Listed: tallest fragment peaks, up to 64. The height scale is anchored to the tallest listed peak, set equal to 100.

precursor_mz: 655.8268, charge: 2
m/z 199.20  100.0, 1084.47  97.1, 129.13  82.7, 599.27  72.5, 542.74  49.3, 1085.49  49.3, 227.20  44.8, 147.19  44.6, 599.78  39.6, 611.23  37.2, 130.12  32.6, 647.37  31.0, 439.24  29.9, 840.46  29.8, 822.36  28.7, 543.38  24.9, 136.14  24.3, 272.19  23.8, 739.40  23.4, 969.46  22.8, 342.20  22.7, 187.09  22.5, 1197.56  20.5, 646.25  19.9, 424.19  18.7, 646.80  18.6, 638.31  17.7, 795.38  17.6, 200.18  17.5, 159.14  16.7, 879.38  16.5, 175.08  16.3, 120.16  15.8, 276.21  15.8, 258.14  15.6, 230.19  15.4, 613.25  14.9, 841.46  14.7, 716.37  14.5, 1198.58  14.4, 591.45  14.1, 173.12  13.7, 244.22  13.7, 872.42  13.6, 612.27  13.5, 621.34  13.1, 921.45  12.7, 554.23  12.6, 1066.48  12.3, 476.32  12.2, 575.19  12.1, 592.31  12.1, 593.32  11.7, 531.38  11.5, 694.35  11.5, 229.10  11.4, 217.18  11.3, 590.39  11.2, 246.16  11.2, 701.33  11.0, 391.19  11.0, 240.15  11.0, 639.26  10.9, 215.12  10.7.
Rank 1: ILDETKGDYEK
Certainty: confident
Modifications: none | Precursor error: -0.8 ppm | Intensity explained: 60% | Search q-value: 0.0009 | Taxon: Homo sapiens | Cleavage: one end was not made by the enzyme
Peak labels: 199.20 [a2] | 1084.47 [y9] | 129.13 [y1-H2O] | 599.27 [y10^2] | 542.74 [y9^2] | 1085.49 [y9 iso1] | 227.20 [b2] | 147.19 [y1] | 611.23 [y5] | 439.24 [y3] | 840.46 [y7] | 822.36 [y7-H2O] | 136.14 [imm(Y)] | 739.40 [y6] | 969.46 [y8] | 342.20 [b3] | 1197.56 [y10] | 646.80 [precursor-H2O^2] | 276.21 [y2] | 258.14 [y2-H2O] | 841.46 [y7 iso1] | 1198.58 [y10 iso1] | 872.42 [b8] | 612.27 [y5 iso1] | 554.23 [y4] | 1066.48 [y9-H2O]

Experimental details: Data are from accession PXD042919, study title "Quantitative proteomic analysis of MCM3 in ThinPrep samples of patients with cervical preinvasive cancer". The sample material stems from Homo sapiens. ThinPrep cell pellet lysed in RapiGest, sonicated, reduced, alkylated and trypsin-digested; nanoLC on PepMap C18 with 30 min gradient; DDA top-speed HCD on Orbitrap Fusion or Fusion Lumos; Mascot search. The sample: material: cervical cytology cells (ThinPrep liquid-based sample); method: Orbitrap Fusion Lumos, DDA. The protease here was trypsin. Low-resolution MS/MS; allow 0.5 m/z on fragment masses.